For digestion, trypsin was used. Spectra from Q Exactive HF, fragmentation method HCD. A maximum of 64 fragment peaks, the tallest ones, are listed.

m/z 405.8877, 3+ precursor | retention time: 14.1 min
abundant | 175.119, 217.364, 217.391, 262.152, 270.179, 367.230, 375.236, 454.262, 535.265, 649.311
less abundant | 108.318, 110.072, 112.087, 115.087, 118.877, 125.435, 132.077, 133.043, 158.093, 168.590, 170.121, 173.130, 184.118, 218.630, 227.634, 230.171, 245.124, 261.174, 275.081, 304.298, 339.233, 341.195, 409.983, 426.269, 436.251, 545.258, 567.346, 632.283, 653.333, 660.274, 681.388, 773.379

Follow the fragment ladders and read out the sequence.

Precursor m/z 405.8877 at 3+ works out to 1214.641 Da neutral mass.

y ions read from the C-terminal end; the starting point is water plus a proton (19.018):
y1 175.119: +156.101 = R
y2 262.152: +87.033 = S
y3 375.236: +113.084 = L/I
y4 535.265: +160.029 = C(+57.02)
y5 649.311: +114.046 = N
The whole peptide (MH+) lies 566.34 above the last y ion, matching residues left unassigned

The b ladder begins at 1.007 (a proton) and is read from the N-terminus:
b1 367.230: +366.223 = H with the terminal +229.16
b2 454.262: +87.032 = S
b3 567.346: +113.084 = L/I
b4 681.388: +114.042 = N

(tmt)-HSLNC(cam)LSR matches; calculated mass 1214.639 Da. The steps do not tell L from I, so the letters chosen there are not shown by the ladders.

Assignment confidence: high
Identified fragments: 110.072: immonium H, 112.087: immonium R-NH3, 133.043: immonium C(cam), 158.093: y1-NH3, 175.119: y1, 184.118: b1^2, 218.630: b2-H2O^2, 227.634: b2^2, 230.171: cleaved tag, 245.124: y2-NH3, 262.152: y2, 275.081: NC(cam) internal, 339.233: a1, 341.195: b4^2, 367.230: b1, 375.236: y3, 426.269: a2, 436.251: b2-H2O, 454.262: b2, 535.265: y4, 567.346: b3, 632.283: y5-NH3, 649.311: y5, 681.388: b4